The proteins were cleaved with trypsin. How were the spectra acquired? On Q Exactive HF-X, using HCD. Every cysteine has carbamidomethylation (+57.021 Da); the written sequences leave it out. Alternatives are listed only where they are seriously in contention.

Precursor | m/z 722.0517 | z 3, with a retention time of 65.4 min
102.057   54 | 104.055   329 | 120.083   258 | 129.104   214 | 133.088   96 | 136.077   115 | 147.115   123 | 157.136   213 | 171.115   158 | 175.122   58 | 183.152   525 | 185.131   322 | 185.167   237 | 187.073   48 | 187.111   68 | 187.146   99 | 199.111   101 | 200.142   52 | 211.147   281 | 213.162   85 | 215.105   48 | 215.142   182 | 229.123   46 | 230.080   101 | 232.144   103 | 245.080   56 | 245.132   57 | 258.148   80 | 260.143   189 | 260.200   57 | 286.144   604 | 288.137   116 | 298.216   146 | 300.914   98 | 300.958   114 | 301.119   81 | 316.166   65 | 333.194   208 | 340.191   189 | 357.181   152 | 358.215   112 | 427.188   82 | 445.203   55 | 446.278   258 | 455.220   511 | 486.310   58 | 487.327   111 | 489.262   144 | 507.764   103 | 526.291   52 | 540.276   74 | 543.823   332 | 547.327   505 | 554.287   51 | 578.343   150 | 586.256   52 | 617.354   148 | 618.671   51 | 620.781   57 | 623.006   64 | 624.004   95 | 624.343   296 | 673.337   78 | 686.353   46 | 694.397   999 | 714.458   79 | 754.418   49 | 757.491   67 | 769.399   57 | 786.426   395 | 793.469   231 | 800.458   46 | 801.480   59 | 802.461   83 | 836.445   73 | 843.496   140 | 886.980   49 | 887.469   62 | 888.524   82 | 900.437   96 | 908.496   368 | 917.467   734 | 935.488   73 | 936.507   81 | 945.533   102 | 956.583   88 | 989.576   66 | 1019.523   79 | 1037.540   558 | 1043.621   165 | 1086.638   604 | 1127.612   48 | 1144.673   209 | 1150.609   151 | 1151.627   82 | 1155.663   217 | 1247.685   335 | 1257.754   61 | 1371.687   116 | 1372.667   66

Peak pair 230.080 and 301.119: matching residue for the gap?
Spacing 71.039 -> alanine (A), residue mass 71.037.

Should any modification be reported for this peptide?
None.

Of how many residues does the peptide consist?
The peptide has 19 residues.

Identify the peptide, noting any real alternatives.
DNAKPFLMPIEDVFTITGR, confident

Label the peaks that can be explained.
[(102.057, "immonium E"), (104.055, "immonium M"), (120.083, "immonium F"), (175.122, "y1+"), (183.152, "internal PI-CO"), (187.111, "internal DV-CO"), (187.146, "internal TI-CO"), (200.142, "internal AK"), (211.147, "internal PI"), (215.105, "internal DV"), (215.142, "internal TI"), (230.080, "b2+"), (232.144, "y2+"), (245.080, "internal ED"), (245.132, "internal PF"), (301.119, "b3+"), (316.166, "y3-NH3+"), (333.194, "y3+"), (340.191, "internal PIE"), (358.215, "internal PFL"), (446.278, "y4+"), (455.220, "internal PIED"), (489.262, "internal PFLM"), (507.764, "b9++"), (547.327, "y5+"), (554.287, "internal PIEDV"), (624.343, "y11++"), (673.337, "b6+"), (686.353, "b12++"), (694.397, "y6+"), (769.399, "b7-NH3+"), (786.426, "b7+"), (793.469, "y7+"), (900.437, "b8-NH3+"), (908.496, "y8+"), (917.467, "b8+"), (1019.523, "y9-H2O+"), (1037.540, "y9+"), (1127.612, "b10+"), (1247.685, "y11+"), (1371.687, "b12+")]

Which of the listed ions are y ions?
y1, y2, y3, y4, y5, y6, y7, y8, y9 and y11.

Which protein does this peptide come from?
Elongation factor Tu (tuf, A0AAW8R7R3, Carnobacterium divergens), residues 206 to 224.

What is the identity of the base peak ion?
What appears at m/z 694.397 is y6+, namely the last 6 residues (FTITGR), charge 1+.